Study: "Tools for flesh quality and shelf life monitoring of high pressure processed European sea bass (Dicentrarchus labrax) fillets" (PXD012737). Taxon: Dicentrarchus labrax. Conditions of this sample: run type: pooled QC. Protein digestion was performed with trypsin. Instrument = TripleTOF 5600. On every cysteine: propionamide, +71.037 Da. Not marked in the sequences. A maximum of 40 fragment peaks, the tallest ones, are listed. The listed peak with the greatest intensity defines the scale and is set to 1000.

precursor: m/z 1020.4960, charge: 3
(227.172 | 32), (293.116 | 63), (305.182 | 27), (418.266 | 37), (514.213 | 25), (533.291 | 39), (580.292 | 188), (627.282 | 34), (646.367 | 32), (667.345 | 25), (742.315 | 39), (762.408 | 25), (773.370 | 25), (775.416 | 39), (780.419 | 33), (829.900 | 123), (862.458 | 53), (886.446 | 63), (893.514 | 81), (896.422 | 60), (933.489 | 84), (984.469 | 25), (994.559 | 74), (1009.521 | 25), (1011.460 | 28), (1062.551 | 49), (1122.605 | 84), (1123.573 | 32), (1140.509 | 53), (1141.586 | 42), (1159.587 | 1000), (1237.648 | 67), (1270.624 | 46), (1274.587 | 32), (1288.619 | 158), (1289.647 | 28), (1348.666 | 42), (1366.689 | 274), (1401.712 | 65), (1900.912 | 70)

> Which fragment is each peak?
305.182 = y3 +GTK | 418.266 = y4 +L | 533.291 = y5 +D | 646.367 = y6 +L | 775.416 = y7 +E | 862.458 = y8 +S | 933.489 = y9 +A | 1062.551 = y10 +E | 1159.587 = y11 +P | 580.292 = y11(2+) | 1288.619 = y12 +E | 1401.712 = y13 +L | 227.172 = b2 +II | 780.419 = b7 | 893.514 = b8 +I | 994.559 = b9 +T | 1122.605 = b10 +Q | 1237.648 = b11 +D | 1366.689 = b12 +E | 829.900 = b14(2+) +YE | 886.446 = b15(2+) +L | 1900.912 = b16 +E | 1141.586 = y11-18 | 1270.624 = y12-18 | 762.408 = b7-18 | 1348.666 = b12-18 | 293.116 = int(EY) | 514.213 = int(PEASE)

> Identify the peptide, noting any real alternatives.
{"IITDLSHITQDEYELEPEASELDLGTK": 0.90}

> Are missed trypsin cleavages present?
Count: 0.

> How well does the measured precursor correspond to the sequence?
Calc. m/z 1020.5030, error -6.8 ppm.

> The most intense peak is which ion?
The ion at m/z 1159.587 is y11, corresponding to the last 11 residues (PEASELDLGTK), charge 1+.

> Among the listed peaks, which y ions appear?
y3, y4, y5, y6, y7, y8, y9, y10, y11, y12 and y13.